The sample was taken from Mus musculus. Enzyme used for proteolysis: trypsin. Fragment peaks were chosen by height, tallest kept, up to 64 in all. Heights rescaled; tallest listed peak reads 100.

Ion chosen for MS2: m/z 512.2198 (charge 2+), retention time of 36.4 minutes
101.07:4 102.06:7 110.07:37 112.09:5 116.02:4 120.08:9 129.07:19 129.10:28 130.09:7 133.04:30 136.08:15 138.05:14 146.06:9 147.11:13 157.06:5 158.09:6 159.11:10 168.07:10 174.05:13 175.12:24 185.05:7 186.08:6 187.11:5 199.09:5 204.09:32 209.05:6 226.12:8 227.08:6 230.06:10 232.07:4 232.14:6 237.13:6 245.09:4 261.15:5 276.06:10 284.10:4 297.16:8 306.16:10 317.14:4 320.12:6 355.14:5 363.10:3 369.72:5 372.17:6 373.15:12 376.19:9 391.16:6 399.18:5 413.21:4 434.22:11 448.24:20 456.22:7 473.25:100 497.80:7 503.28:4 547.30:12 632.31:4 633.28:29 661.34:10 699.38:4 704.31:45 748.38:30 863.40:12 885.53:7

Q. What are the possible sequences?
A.
1. C[Carbamidomethyl]DSNLQMR - 99%

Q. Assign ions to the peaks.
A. 175.12 = y1, 306.16 = y2, 434.22 = y3, 547.30 = y4, 661.34 = y5, 748.38 = y6, 863.40 = y7, 276.06 = b2, 363.10 = b3, 158.09 = y1-NH3, 133.04 = a1, 101.07 = immonium Q, 112.09 = immonium R-NH3

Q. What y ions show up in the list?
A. y1, y2, y3, y4, y5, y6 and y7.